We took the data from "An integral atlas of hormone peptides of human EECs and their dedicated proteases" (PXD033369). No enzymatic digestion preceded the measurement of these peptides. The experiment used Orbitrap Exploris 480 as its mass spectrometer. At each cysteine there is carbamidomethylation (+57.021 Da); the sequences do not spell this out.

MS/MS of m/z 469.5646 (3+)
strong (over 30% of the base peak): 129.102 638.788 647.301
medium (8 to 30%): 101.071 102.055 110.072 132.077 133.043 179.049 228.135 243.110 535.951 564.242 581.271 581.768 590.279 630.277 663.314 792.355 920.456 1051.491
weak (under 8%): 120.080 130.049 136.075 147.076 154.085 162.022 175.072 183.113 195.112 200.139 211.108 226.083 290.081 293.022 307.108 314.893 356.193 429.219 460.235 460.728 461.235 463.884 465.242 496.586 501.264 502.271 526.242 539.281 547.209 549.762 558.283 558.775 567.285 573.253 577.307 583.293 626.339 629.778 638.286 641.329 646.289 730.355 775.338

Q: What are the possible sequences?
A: INQMKEVKEQC
ID confidence: very high

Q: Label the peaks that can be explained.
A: 101.07 imm(Q), 102.06 imm(E), 133.04 imm(C(cam)), 179.05 y1, 200.14 a2, 211.11 b2-NH3, 228.14 b2, 243.11 int(NQ), 290.08 y2-NH3, 307.11 y2, 356.19 b3, 460.73 y7²⁺, 463.88 precursor-NH3³⁺, 564.24 y4, 581.27 y9-H2O²⁺, 581.77 y9-NH3²⁺, 590.28 y9²⁺, 638.79 y10-NH3²⁺, 646.29 y5-NH3, 647.30 y10²⁺, 663.31 y5, 792.36 y6, 920.46 y7, 1051.49 y8

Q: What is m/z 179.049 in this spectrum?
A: Peak at m/z 179.049, assigned y1: the last residue (C), charge 1+.

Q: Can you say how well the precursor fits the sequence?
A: Error +1.8 ppm vs. calculated m/z 469.5637.